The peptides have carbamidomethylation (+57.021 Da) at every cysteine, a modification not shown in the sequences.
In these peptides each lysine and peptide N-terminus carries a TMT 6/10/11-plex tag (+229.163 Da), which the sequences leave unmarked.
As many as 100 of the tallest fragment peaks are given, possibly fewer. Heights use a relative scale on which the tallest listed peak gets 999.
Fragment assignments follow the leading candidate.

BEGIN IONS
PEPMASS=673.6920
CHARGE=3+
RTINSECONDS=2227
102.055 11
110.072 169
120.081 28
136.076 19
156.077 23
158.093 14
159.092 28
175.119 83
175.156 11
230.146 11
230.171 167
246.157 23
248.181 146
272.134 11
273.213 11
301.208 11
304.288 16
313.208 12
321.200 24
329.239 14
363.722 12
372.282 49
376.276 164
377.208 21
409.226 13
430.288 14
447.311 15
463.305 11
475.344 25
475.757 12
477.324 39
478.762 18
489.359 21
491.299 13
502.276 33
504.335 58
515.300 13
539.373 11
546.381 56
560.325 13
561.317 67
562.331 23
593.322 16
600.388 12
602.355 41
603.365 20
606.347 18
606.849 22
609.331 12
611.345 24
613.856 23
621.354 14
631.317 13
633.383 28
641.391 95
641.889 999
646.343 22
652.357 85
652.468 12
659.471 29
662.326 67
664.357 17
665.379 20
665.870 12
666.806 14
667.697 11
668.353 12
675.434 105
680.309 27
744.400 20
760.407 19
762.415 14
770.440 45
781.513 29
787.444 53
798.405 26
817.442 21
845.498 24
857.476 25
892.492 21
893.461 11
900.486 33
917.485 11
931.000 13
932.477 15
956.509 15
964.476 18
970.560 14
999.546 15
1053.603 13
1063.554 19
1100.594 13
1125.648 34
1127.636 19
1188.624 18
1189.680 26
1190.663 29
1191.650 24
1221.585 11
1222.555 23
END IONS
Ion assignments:
Imm-E	102.055
Imm-H	110.072
Imm-W	159.092
cleaved tag	230.171
y3^2	321.200
y1	376.276
y4-17^2	377.208
b2	430.288
y5^2	478.762
y2	504.335
b4	600.388
y3	641.391
p-64^3	652.357
p-18^3	667.697
y4	770.440
b6	817.442
b7-64	900.486
y5	956.509
b7	964.476
b8-64	999.546
b8	1063.554
Sequence: SLGLCGM(+15.99)VWEHQK (prob. 99%)
Calculated mass: 2018.0483 Da
Cleavages seen: 9 of 12
Order taken from the database: S1-L2, G3-L4, C5-G6

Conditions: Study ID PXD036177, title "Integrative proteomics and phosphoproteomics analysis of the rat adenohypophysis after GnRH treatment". The sample was obtained from Rattus norvegicus. Conditions of this sample: material: adenohypophysis; multiplexed conditions: negative control and GnRH (gonadorelin) treated. Protein digestion was performed with trypsin. Instrument: Q Exactive HF, HCD.